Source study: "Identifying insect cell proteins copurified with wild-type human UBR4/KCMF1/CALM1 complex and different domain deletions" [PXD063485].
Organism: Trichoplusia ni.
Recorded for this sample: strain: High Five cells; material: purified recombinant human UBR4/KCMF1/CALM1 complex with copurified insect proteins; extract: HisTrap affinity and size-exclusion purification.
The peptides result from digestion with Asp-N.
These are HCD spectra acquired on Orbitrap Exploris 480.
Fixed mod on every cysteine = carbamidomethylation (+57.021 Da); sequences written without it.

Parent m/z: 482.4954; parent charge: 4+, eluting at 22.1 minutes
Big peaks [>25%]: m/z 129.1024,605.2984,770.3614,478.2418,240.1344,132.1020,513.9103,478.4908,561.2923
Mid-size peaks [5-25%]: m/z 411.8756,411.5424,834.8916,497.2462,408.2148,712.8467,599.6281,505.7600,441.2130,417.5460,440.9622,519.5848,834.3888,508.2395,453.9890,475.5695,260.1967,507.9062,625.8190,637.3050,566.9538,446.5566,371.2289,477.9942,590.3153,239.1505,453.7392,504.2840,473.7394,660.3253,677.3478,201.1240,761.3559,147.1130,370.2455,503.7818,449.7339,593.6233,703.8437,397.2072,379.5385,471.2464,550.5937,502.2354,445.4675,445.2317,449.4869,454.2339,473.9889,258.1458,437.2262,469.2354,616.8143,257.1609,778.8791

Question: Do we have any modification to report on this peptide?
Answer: The answer is no.

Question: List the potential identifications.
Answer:
1. DIRHDRAEKESSDQKL [99%]

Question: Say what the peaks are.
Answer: 132.1020 y1; 201.1240 a2; 240.1344 int EK-H2O; 257.1609 int QK; 258.1458 int EK; 260.1967 y2; 370.2455 y3-H2O; 371.2289 y3-NH3; 397.2072 b6²⁺; 417.5460 b10³⁺; 446.5566 b11³⁺; 453.7392 y15⁴⁺; 453.9890 y15⁴⁺+i; 469.2354 y12³⁺; 475.5695 b12³⁺; 477.9942 precursor-H2O⁴⁺; 478.2418 precursor-NH3⁴⁺; 478.4908 precursor-NH3⁴⁺+i; 497.2462 b8²⁺; 513.9103 b13³⁺; 561.2923 b9²⁺; 566.9538 y14³⁺; 590.3153 y5; 616.8143 b10-H2O²⁺; 625.8190 b10²⁺; 637.3050 b5; 660.3253 y6-NH3; 677.3478 y6; 703.8437 b12-H2O²⁺; 712.8467 b12²⁺; 761.3559 b13-H2O²⁺; 770.3614 b13²⁺; 834.3888 b14²⁺; 834.8916 b14²⁺+i